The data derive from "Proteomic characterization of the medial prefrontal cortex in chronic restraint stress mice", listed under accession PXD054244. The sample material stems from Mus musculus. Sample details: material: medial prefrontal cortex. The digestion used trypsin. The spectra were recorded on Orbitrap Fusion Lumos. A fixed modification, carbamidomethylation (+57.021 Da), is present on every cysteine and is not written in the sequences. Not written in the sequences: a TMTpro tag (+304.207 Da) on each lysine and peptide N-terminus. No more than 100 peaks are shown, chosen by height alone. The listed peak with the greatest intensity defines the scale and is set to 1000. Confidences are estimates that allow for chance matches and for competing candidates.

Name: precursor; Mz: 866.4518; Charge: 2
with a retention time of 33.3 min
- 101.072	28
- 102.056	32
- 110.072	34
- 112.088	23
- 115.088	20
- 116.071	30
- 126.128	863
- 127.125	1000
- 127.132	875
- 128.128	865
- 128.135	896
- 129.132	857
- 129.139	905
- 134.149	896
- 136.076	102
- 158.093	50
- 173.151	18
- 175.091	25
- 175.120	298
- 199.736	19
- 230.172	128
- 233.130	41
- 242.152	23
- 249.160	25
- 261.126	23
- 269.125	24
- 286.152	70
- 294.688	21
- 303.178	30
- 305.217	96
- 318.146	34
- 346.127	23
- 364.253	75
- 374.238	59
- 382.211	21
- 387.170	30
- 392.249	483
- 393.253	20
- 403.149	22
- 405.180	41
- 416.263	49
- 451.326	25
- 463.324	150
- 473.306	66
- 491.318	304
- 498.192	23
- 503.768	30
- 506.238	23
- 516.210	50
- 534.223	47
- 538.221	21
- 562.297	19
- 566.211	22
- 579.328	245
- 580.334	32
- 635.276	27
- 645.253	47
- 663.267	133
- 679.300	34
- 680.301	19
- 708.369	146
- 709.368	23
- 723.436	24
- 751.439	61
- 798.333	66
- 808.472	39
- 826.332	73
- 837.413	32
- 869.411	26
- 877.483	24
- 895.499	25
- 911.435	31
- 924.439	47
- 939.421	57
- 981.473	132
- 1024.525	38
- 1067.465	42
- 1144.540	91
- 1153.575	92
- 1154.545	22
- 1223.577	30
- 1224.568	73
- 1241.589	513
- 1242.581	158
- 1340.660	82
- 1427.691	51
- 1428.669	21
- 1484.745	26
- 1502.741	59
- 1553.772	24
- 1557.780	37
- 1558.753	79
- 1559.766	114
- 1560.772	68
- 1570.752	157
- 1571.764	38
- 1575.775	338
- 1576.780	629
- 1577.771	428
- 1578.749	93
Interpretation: SVPYGSEEYLQR (prob. 99%)
Formula: C71[13C]7H119N17[15N]2O25
Monoisotopic mass: 1730.8800 Da
Explained intensity: 77%
Cleavages seen: 11 of 11
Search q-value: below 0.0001
From protein: AarF domain-containing protein kinase 1 (Adck1, Q9D0L4)
Location: 59-70
Organism: Mus musculus
Neutral mass: 1730.889 Da
Residues whose order the peaks leave open: none
Identified fragments: [(127.13, "reporter ion"), (129.14, "reporter ion"), (128.14, "reporter ion"), (134.15, "reporter ion"), (127.13, "reporter ion"), (128.13, "reporter ion"), (126.13, "reporter ion"), (129.13, "reporter ion"), (1241.59, "y10"), (392.25, "b1"), (491.32, "b2"), (175.12, "y1"), (579.33, "y4"), (463.32, "a2"), (708.37, "y5"), (663.27, "internal PYGSEE"), (981.47, "y8"), (136.08, "immonium Y"), (305.22, "cleaved tag"), (1153.58, "b8"), (1144.54, "y9"), (1340.66, "y11"), (364.25, "a1"), (1224.57, "y10-NH3"), (286.15, "y2-NH3"), (473.31, "b2-H2O"), (751.44, "b4"), (158.09, "y1-NH3"), (416.26, "y3"), (924.44, "y7"), (534.22, "internal PYGSE"), (405.18, "internal PYGS"), (233.13, "internal PY-CO"), (1024.53, "b7"), (1557.78, "b11"), (318.15, "internal PYG"), (580.33, "y4 13C"), (102.06, "immonium E"), (837.41, "y6"), (303.18, "y2"), (1223.58, "y10-H2O"), (101.07, "immonium Q"), (895.50, "b6"), (877.48, "b6-H2O"), (723.44, "a4"), (112.09, "immonium R-NH3"), (261.13, "internal PY"), (346.13, "internal SEE"), (242.15, "internal LQ"), (709.37, "y5 13C"), (403.15, "internal GSEE"), (393.25, "b1 13C"), (562.30, "y4-NH3")]